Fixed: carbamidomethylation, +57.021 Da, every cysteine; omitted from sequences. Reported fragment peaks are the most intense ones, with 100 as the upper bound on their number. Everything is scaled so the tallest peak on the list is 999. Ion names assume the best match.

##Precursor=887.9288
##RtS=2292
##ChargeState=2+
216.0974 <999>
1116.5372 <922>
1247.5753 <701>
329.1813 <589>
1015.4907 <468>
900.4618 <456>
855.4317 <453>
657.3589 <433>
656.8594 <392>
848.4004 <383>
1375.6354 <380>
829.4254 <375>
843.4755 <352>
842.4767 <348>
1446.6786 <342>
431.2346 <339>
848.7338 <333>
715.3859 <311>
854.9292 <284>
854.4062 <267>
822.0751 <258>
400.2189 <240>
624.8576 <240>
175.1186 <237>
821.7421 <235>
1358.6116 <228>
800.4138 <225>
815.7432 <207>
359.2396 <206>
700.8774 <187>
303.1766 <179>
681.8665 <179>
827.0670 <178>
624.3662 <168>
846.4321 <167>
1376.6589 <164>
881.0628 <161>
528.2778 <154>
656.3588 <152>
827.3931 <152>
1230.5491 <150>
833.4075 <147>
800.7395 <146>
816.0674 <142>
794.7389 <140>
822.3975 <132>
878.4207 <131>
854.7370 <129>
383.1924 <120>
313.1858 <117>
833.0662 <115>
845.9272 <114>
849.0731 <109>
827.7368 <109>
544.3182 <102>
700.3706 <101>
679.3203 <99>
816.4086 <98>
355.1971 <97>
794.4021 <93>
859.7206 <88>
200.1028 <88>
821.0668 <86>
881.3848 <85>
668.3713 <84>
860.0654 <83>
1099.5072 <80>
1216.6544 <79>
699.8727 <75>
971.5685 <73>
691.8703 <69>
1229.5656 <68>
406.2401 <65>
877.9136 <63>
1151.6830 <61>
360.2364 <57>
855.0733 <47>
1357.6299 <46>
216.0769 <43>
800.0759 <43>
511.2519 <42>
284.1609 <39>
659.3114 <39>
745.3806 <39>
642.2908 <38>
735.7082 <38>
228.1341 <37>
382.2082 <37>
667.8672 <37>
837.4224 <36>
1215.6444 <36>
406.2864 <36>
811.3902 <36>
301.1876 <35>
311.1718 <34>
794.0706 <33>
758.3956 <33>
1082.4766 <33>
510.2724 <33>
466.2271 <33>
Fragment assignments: 175.1186: y_1; 200.1028: int(AQ); 216.0974: b_2; 228.1341: int(NL); 301.1876: a_3; 303.1766: y_2; 311.1718: b_3-18; 313.1858: int(LAQ); 329.1813: b_3; 382.2082: b_4-18; 383.1924: b_4-17; 400.2189: b_4; 431.2346: y_3; 511.2519: b_5-17; 528.2778: b_5; 544.3182: y_4; 642.2908: b_6-17; 659.3114: b_6; 679.3203: y_12-18^2+; 715.3859: y_6; 829.4254: y_7; 900.4618: y_8; 1015.4907: y_9; 1099.5072: y_10-17; 1116.5372: y_10; 1229.5656: y_11-18; 1230.5491: y_11-17; 1247.5753: y_11; 1357.6299: y_12-18; 1358.6116: y_12-17; 1375.6354: y_12; 1446.6786: y_13
Hits:
- TNLAQMTDANGNIQQR (99%)
Modifications: none
Theoretical neutral mass: 1773.8428 Da
Precursor error: +0.1 ppm
Bonds covered: 13 of 15
Precursor neutral mass: 1773.843 Da

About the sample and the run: organism=Homo sapiens. Proteins were subjected to digestion with trypsin. Peptides were fragmented with HCD.